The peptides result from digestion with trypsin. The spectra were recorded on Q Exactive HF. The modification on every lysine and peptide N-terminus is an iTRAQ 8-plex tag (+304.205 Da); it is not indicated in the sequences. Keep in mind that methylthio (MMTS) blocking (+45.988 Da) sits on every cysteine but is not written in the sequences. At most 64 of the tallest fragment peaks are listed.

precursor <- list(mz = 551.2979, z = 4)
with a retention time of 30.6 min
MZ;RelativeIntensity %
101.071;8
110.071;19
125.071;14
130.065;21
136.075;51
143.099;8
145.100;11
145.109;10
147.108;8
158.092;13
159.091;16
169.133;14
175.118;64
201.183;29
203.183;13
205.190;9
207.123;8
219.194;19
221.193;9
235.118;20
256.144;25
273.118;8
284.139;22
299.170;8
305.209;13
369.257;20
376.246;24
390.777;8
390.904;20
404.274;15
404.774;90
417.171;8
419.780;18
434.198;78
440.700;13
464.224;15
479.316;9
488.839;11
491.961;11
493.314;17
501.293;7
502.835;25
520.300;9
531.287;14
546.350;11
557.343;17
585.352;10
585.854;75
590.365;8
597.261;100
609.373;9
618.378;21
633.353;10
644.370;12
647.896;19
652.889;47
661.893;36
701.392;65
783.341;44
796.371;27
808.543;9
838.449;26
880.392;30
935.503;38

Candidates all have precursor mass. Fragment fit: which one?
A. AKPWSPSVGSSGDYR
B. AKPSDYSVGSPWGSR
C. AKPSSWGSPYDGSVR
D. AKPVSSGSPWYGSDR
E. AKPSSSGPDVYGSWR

D

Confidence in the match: high
Labelled peaks: 175.118 y1, 434.198 y4, 597.261 y5, 783.341 y6, 880.392 y7, 440.700 y7(2+), 376.246 b1, 808.543 b2, 404.774 b2(2+), 502.835 b4(2+), 546.350 b5(2+), 618.378 b7(2+), 661.893 b8(2+), 158.092 y1-17, 273.118 y2-17, 417.171 y4-17, 609.373 b7-18(2+), 652.889 b8-18(2+), 256.144 int PW-28, 284.139 int PW, 136.075 Y immonium, 159.091 W immonium, 305.209 intact tag